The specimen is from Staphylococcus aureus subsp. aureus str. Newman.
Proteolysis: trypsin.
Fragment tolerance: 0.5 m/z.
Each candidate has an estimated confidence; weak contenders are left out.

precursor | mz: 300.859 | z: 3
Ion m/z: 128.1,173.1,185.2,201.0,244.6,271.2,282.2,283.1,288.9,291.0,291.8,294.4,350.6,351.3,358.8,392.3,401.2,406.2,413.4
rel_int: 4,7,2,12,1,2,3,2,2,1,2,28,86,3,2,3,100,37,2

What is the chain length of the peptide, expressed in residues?
Its length is 7 residues.

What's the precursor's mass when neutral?
Subtract 1.00728 from the m/z and multiply the result by 3: 899.555 Da.

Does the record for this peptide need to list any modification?
Yep: a heavy SILAC label on R6 and a heavy SILAC label on R7.

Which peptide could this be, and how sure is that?
- VTIVHR(+10)R(+10)	99%

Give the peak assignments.
351.3 y2
294.4 y4++
350.6 y5++
401.2 y6++
201.0 b2
413.4 b4
358.8 b6++
173.1 a2

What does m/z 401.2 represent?
Peak m/z 401.2 -> y6++: the last 6 residues (TIVHRR), charge 2+.

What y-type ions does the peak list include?
y2, y4, y5 and y6.

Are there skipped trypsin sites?
None were missed.

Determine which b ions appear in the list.
b2, b4 and b6.